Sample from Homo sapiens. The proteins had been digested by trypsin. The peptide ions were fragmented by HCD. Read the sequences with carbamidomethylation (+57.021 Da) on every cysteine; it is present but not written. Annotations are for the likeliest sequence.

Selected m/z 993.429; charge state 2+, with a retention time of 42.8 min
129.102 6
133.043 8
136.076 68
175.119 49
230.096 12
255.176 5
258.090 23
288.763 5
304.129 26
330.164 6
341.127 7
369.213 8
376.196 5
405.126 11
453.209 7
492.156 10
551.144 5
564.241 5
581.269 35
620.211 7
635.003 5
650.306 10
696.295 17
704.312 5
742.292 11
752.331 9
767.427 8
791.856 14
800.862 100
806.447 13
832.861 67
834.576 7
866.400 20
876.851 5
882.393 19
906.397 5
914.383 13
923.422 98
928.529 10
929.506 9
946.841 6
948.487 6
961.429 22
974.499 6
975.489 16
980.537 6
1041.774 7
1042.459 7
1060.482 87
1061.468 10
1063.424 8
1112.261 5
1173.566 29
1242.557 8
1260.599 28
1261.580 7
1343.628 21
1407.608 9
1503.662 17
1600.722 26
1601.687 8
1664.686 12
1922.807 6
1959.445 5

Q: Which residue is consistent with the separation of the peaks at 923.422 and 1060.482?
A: Peak-to-peak difference 137.060; matches histidine (H), residue mass 137.059.

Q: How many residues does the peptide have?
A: A total of 17 residues.

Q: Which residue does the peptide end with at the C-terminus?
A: R, that is, arginine.

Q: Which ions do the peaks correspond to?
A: 175.119 (y1 +R) | 453.209 (y3 +YD) | 581.269 (y4 +Q) | 696.295 (y5 +D) | 866.400 (y7 +GI) | 923.422 (y8 +G) | 1060.482 (y9 +H) | 1173.566 (y10 +L) | 1260.599 (y11 +S) | 704.312 (y12²⁺ +M[+15.9949]) | 832.861 (y14²⁺ +PC) | 914.383 (y15²⁺ +Y) | 1063.424 (b9) | 564.241 (y4-NH3) | 906.397 (y8-NH3) | 1042.459 (y9-H2O) | 1343.628 (y12-CH4SO) | 1503.662 (y13-CH4SO) | 1600.722 (y14-CH4SO) | 800.862 (y14-CH4SO²⁺) | 882.393 (y15-CH4SO²⁺) | 304.129 (b3-H2O) | 961.429 (p-CH4SO²⁺) | 230.096 (PC-CO internal) | 258.090 (PC internal) | 405.126 (PCM[+15.9949] internal) | 492.156 (PCM[+15.9949]S internal) | 133.043 (immonium C(cam)) | 136.076 (immonium Y)

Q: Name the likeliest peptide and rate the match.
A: ASYPCM[+15.9949]SLHGGIDQYDR (confidence 99%)

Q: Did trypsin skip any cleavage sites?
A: The peptide contains none.

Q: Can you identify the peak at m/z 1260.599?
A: The peak at m/z 1260.599 is the ion y11, which here means the last 11 residues (SLHGGIDQYDR), charge 1+.

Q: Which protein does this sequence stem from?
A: Probable ATP-dependent RNA helicase DDX46 (DDX46, Q7L014), residues 642 to 658.

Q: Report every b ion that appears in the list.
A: b9.